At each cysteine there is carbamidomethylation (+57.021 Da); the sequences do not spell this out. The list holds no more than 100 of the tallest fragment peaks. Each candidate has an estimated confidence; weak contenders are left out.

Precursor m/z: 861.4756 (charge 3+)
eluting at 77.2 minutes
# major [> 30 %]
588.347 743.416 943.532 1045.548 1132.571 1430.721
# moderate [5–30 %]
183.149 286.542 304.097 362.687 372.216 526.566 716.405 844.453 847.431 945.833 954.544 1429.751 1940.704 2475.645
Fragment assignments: 1045.548 = y10; 743.416 = int(PPHQK(+56.03)V); 1132.571 = y11; 943.532 = b8; 588.347 = y6; 1429.751 = y14; 716.405 = y7; 847.431 = y8; 844.453 = b7
Putative peptide: SLPPHQK(+56.03)VPLPSLSPTMQAGTIAR
Match confidence: low, 40%
Also possible: something else (low, 60%)
Neutral mass: 2581.405 Da

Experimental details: Sample: Mus musculus. Recorded for this sample: strain: 3T3-L1; material: differentiating adipocyte cells; extract: acetyl-lysine peptide immunoaffinity enrichment. Proteins were cut into peptides with trypsin. Which instrument? Q Exactive HF.